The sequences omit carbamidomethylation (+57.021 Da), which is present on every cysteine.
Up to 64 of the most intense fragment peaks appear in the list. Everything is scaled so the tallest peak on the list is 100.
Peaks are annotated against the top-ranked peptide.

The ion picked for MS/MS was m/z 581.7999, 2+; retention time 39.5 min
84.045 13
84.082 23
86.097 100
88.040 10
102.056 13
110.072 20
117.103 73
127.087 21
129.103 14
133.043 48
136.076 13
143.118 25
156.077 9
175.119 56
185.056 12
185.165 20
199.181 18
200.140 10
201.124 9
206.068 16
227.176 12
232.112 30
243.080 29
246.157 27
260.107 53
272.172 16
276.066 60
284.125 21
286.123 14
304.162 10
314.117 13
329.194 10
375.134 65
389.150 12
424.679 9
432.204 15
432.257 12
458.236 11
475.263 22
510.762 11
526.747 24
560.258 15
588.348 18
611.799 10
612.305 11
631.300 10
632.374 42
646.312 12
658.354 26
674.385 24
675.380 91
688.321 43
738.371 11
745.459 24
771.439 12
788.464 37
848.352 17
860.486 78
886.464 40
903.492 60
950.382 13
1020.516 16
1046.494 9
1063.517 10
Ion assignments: 84.05 [Imm-E-H2O] | 86.10 [Imm-L/I] | 88.04 [Imm-D] | 102.06 [Imm-E] | 133.04 [Imm-C(cam)] | 175.12 [y(1)] | 201.12 [internal IS] | 232.11 [a(2)] | 260.11 [b(2)] | 276.07 [internal CD] | 304.16 [y(2)] | 375.13 [b(3)] | 389.15 [internal CDI] | 458.24 [y(3)-NH3] | 475.26 [y(3)] | 588.35 [y(4)] | 658.35 [y(5)-NH3] | 675.38 [y(5)] | 771.44 [y(6)-NH3] | 788.46 [y(6)] | 886.46 [y(7)-NH3] | 903.49 [y(7)] | 1046.49 [y(8)-NH3] | 1063.52 [y(8)]
Suggested sequence: VCDISLK(carb)ER
Estimated confidence: 90%
Modified residues: carbamylation on K7 | Chemical formula: C47H83N15O17S | Precursor mass error: +3.5 ppm | Intensity explained: 50% | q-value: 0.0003 | Species: Methanococcus maripaludis

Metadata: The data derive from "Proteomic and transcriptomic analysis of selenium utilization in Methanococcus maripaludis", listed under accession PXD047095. The biological material was derived from Methanococcus maripaludis. Sample details: strain: JJ (DSM 2067); genome: CP026606; material: cells; medium: McSe medium. Protein cleavage by trypsin. Instrument: Q Exactive (fragmentation by HCD).